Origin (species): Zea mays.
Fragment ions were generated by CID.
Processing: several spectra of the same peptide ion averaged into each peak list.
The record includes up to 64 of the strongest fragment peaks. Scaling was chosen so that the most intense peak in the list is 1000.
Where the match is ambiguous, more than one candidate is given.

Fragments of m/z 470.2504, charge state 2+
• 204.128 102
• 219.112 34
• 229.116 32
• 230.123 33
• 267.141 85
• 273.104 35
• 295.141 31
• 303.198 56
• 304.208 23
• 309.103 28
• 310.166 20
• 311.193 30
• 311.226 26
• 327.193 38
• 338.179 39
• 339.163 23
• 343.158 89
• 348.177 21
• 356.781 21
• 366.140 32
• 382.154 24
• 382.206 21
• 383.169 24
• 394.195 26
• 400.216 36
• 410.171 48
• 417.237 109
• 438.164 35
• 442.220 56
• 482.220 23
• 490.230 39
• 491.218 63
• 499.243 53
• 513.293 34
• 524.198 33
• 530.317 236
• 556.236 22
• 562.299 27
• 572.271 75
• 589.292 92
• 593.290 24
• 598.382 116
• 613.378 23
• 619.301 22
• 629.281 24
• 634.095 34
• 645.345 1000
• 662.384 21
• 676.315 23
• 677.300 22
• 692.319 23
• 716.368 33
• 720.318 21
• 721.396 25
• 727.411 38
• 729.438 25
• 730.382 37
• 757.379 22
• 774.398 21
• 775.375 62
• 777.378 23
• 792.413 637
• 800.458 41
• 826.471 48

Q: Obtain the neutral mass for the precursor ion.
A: The expression (m/z − 1.00728) × 2 evaluates to 938.486 Da.

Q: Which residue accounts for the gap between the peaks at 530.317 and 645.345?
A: The difference is 115.028, which corresponds to aspartate (D), residue mass 115.027.

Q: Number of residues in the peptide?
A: 8 residues in total.

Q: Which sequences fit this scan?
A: FFDLNVGK
Est. probability: 0.99

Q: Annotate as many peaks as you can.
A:
m/z 204.128: y2
m/z 229.116: int. DL
m/z 267.141: a2
m/z 295.141: b2
m/z 303.198: y3
m/z 327.193: int. LNV
m/z 343.158: int. DLN
m/z 400.216: y4-NH3
m/z 410.171: b3
m/z 417.237: y4
m/z 442.220: int. DLNV
m/z 513.293: y5-NH3
m/z 530.317: y5
m/z 645.345: y6
m/z 774.398: y7-H2O
m/z 775.375: b7-H2O
m/z 792.413: y7

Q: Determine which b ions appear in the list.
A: b2 and b3.